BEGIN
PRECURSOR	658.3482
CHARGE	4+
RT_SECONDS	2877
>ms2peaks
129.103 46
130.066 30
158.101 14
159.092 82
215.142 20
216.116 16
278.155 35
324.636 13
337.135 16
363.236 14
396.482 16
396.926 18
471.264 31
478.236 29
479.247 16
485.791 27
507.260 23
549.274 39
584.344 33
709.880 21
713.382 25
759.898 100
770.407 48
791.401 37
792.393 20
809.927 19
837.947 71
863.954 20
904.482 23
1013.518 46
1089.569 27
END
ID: N(+0.98)GKVAIEGWGVTAEKNALELAAEMK, 0.95
Precursor mass error: +8.2 ppm | Intensity explained: 73% | Bond coverage: 13 of 24 | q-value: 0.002 | Protein match: 1-(5-phosphoribosyl)-5-[(5-phosphoribosylamino)methylideneamino] imidazole-4-carboxamide isomerase (hisA, A0A1M6IUJ5) | Measured neutral mass: 2629.364 Da
Marked peaks:
759.898  y14 2+
159.092  Imm-W
837.947  y16 2+
770.407  b8
1013.518  b10
129.103  y1-H2O
549.274  y5
791.401  y7
278.155  y2
584.344  b6
471.264  b5
478.236  y4
1089.569  y10
713.382  b7
904.482  y8
507.260  b10 2+
863.954  b17 2+

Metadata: The sample was prepared from Desulfofundulus sp. TPOSR. Enzyme: trypsin. Instrument: Orbitrap Exploris 480 (fragmentation by HCD).